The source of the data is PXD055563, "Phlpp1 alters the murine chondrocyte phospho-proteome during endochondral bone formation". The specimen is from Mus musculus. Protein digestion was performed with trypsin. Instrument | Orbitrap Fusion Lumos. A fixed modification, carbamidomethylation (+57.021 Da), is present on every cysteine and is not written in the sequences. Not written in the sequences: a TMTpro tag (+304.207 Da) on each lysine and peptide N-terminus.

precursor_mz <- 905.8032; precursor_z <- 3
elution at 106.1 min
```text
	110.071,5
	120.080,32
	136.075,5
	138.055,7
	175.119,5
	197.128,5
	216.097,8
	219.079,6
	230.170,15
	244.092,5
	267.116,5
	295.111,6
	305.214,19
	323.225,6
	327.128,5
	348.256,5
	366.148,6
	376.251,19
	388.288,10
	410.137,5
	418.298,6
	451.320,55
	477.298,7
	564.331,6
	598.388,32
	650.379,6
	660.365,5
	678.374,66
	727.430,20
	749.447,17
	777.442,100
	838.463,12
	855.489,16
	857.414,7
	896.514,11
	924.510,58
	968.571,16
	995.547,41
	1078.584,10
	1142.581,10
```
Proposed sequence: ATSNVFAM(+15.99)FDQSQIQEFK
Estimated confidence: confident, 99%
Modified residues: oxidation on M8 | Chemical formula: C109[13C]14H189N25[15N]4O37S | Calculated mass: 2714.3871 Da | Precursor error: +0.2 ppm | Matched intensity: 89% | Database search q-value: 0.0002
Assignments: immonium F at 120.080 | internal QS at 216.097 | internal AM(+15.99) at 219.079 | internal DQ at 244.092 | internal M(+15.99)F-CO at 267.116 | internal M(+15.99)F at 295.111 | intact tag at 305.214 | a1 at 348.256 | internal FAM(+15.99) at 366.148 | b1 at 376.251 | internal M(+15.99)FD at 410.137 | y1 at 451.320 | b2 at 477.298 | b3 at 564.331 | y2 at 598.388 | a4 at 650.379 | b4-H2O at 660.365 | b4 at 678.374 | y3 at 727.430 | a5 at 749.447 | b5 at 777.442 | y4-NH3 at 838.463 | y4 at 855.489 | a6 at 896.514 | b6 at 924.510 | y5 at 968.571 | b7 at 995.547 | b8-CH4SO at 1078.584 | b8 at 1142.581